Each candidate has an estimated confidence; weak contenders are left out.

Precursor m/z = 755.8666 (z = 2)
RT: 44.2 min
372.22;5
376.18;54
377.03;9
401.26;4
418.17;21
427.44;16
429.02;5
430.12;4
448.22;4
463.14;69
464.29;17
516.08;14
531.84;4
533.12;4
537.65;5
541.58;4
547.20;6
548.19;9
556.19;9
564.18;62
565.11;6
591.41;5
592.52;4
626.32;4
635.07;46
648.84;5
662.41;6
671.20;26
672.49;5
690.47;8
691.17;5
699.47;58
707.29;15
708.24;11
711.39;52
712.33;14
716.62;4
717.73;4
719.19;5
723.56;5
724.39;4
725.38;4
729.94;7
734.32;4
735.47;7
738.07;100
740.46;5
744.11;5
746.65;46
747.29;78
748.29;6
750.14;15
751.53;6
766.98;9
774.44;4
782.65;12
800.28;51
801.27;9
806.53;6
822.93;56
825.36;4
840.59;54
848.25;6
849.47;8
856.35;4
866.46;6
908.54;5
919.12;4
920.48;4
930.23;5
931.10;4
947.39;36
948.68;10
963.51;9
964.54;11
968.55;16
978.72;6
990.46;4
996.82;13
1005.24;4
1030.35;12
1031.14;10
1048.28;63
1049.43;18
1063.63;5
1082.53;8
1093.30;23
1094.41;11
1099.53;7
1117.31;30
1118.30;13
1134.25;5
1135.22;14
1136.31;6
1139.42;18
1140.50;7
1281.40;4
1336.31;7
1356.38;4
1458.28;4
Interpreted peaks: 376.18 = y1+ +K(tmt), 463.14 = y2+ +S, 564.18 = y3+ +T, 711.39 = y4+ +F, 840.59 = y5+ +E, 968.55 = y6+ +Q, 1082.53 = y7+ +N, 1139.42 = y8+ +G, 635.07 = y9++ +E, 699.47 = y10++ +E, 372.22 = b3+ +(ac)-AEE, 429.02 = b4+ +G, 671.20 = b6+ +NQ, 800.28 = b7+ +E, 947.39 = b8+ +F, 1048.28 = b9+ +T, 1135.22 = b10+ +S, 547.20 = y3-NH3+, 930.23 = b8-NH3+, 1030.35 = b9-H2O+, 1117.31 = b10-H2O+, 401.26 = a4+, 747.29 = precursor-H2O++, 377.03 = y1+ isotope, 464.29 = y2+ isotope, 565.11 = y3+ isotope, 712.33 = y4+ isotope, 801.27 = b7+ isotope, 1049.43 = b9+ isotope, 1118.30 = b10-H2O+ isotope, 1136.31 = b10+ isotope, 1140.50 = y8+ isotope
Candidate: (ac)-AEEGNQEFTSK(tmt)
ID confidence: 0.99
Precursor mass error: +2.4 ppm; Explained intensity: 57%; Backbone bonds with an ion: 10 of 10; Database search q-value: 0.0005; Protein: Swi5-dependent recombination DNA repair protein 1 homolog (Sfr1, Q8BP27); Protein positions: 2-12; Species: Mus musculus

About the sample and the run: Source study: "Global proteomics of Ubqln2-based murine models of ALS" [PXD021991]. Species in the dataset: Homo sapiens and Mus musculus. Recorded for this sample: material: hippocampus; tmt channels: Ubqln2 knockout and wild type littermates mixed; method: TMT10-plex SPS-MS3, Orbitrap Fusion; fraction: 4. Cleaved with trypsin. MS2 fragmentation method: CID. Low-resolution MS/MS; allow 0.5 m/z on fragment masses.